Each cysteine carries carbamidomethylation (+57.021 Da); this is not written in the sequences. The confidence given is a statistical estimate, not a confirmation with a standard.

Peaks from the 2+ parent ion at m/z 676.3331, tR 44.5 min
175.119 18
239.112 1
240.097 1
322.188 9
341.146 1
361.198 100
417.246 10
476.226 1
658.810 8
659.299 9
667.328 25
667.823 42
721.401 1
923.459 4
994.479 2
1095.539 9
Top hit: QQTASDKAAEFR - very strong, 99%
Mods: none
Elemental formula: C56H90N18O21
Error: -0.8 ppm
Matched intensity: 88%
Bonds covered: 6 of 11
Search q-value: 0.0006
Protein match: ATP-dependent DNA helicase Rep (rep, Q88CB7)
Protein's organism: Pseudomonas putida
Measured neutral mass: 1350.652 Da
Assigned peaks:
361.198,y6^2
667.823,prec-NH3^2
667.328,prec-H2O^2
175.119,y1
322.188,y2
1095.539,y10
923.459,y8
994.479,y9
721.401,y6
341.146,b3-NH3
240.097,b2-NH3
239.112,b2-H2O

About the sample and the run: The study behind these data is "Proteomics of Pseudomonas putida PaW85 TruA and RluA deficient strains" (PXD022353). The specimen is from Pseudomonas putida KT2440. Sample details: strain: PaW85 (KT2440 isogenic); material: whole cells; genotype: rluA deletion; medium: M9 glucose + casamino acids; time: mid-log phase. The sample was digested using trypsin. Note that the instrument was LTQ Orbitrap XL.